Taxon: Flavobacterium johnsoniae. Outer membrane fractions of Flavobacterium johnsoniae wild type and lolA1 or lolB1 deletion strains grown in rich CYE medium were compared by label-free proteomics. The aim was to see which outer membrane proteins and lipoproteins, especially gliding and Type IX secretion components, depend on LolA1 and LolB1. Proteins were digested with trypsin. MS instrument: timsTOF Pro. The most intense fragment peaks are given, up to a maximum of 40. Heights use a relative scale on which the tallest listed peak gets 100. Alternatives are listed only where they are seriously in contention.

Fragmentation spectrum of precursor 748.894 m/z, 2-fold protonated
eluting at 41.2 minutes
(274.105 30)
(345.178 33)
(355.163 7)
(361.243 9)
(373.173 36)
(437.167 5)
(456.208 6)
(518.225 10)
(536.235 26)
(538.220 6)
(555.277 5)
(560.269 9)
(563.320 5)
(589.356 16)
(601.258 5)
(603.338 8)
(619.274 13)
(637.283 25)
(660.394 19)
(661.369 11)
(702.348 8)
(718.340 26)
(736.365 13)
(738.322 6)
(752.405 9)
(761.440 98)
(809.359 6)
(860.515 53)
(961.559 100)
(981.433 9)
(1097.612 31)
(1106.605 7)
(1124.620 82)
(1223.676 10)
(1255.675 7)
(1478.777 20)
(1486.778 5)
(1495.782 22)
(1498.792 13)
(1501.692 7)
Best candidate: SADVYTVTADLTIK
Match confidence: 0.99
Calculated mass: 1495.7770 Da | Intensity explained: 74% | Cleavages seen: 8 of 13 | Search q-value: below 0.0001 | Neutral mass: 1495.773 Da | Residues the ladder does not order: S1-D3, D10-L11, T12-K14
Peak annotations: [(274.105, "b3"), (345.178, "a4"), (355.163, "b4-H2O"), (361.243, "y3"), (373.173, "b4"), (518.225, "b5-H2O"), (536.235, "b5"), (589.356, "y5"), (603.338, "y11-H2O++"), (619.274, "b6-H2O"), (637.283, "b6"), (660.394, "y6"), (718.340, "b7-H2O"), (761.440, "y7"), (860.515, "y8"), (961.559, "y9"), (1106.605, "y10-H2O"), (1124.620, "y10"), (1223.676, "y11")]